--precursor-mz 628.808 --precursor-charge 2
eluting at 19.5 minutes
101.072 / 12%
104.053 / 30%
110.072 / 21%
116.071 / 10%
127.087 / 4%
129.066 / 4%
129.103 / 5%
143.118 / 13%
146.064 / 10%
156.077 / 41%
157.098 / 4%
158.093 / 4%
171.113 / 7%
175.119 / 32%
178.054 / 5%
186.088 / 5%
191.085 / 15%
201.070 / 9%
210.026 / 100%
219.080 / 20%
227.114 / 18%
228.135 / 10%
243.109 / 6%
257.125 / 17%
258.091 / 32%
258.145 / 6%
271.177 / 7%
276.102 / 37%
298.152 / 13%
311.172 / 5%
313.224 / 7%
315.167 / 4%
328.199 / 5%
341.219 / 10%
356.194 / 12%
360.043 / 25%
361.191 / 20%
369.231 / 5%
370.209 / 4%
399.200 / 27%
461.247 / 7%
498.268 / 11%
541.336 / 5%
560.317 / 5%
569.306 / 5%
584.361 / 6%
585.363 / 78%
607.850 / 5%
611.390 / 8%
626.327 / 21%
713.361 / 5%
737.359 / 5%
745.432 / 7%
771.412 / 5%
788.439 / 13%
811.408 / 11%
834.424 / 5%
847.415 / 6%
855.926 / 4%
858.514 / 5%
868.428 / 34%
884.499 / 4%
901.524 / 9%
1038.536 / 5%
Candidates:
1) MSGLGGQGAVTAAH	high
PTMs: none; Chemical formula: C51H85N17O18S; Explained intensity: 48%; Cleavages seen: 11 of 13; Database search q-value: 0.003; Source protein: Pyruvate:ferredoxin oxidoreductase, gamma subunit (porC, A0A0S4KW02); Location: 10-23; Organism: Candidatus Nitrospira; Neutral mass: 1255.601 Da
Annotated peaks:
- 156.077: y1
- 276.102: b3
- 868.428: y10
- 258.091: b3-H2O
- 104.053: Imm-M
- 399.200: y4
- 110.072: Imm-H
- 626.327: y7
- 219.080: b2
- 227.114: y2
- 257.125: int(QGA)
- 191.085: a2
- 298.152: y3
- 101.072: Imm-Q
- 356.194: int(LGGQ)
- 811.408: y9
- 498.268: y5
- 228.135: int(GLG)
- 201.070: b2-H2O
- 243.109: int(GGQ)
- 258.145: int(SGL)
- 1038.536: y12
- 569.306: y6
- 737.359: y8-NH3
- 315.167: int(SGLG)

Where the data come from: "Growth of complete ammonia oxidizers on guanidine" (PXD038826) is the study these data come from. The sample derives from Candidatus Nitrospira inopinata. Protein cleavage by trypsin. Instrument and fragmentation method: Q Exactive HF, HCD.